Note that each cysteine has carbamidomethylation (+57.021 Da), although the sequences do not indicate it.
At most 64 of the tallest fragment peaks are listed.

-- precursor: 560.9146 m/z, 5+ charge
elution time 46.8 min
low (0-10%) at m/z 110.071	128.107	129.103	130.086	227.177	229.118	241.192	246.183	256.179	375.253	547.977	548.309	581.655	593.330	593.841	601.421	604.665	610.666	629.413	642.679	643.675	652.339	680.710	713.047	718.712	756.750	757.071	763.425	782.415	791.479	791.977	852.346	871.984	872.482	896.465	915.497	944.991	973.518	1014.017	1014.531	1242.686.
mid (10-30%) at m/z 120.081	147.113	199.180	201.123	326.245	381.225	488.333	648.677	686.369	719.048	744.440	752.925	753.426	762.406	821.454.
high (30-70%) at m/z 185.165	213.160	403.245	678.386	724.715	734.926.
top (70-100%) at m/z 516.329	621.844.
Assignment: RVFLIDLNSTHGTFLGHIRLEPHK (0.99)
Mods: none
Theoretical neutral mass: 2799.5297 Da
Precursor error: +2.5 ppm
Intensity explained: 53%
Residues the ladder does not order: R1-V2, G12-E21, P22-H23
Fragment matches:
mz,ion
110.071,immonium H
120.081,b2-17^2+
129.103,y1-18
130.086,y1-17
147.113,y1
199.180,internal-LI-28
201.123,internal-ID-28
227.177,internal-LI
229.118,internal-ID
256.179,b2
375.253,a3
381.225,y3
403.245,b3
488.333,a4
516.329,b4
547.977,y14^3+
548.309,y14^3+ 13C
581.655,y15^3+
601.421,a5
610.666,y16^3+
629.413,b5
648.677,y17^3+
686.369,y18^3+
724.715,y19^3+
744.440,b6
752.925,y13^2+
753.426,y13^2+ 13C
762.406,y20^3+
821.454,y14^2+
871.984,y15^2+
872.482,y15^2+ 13C
915.497,y16^2+

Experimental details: The sample originates from Homo sapiens. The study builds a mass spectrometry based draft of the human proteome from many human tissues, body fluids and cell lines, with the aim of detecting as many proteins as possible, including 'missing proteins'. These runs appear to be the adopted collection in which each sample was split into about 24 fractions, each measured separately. Proteins were digested with trypsin. Precursors were fragmented using HCD.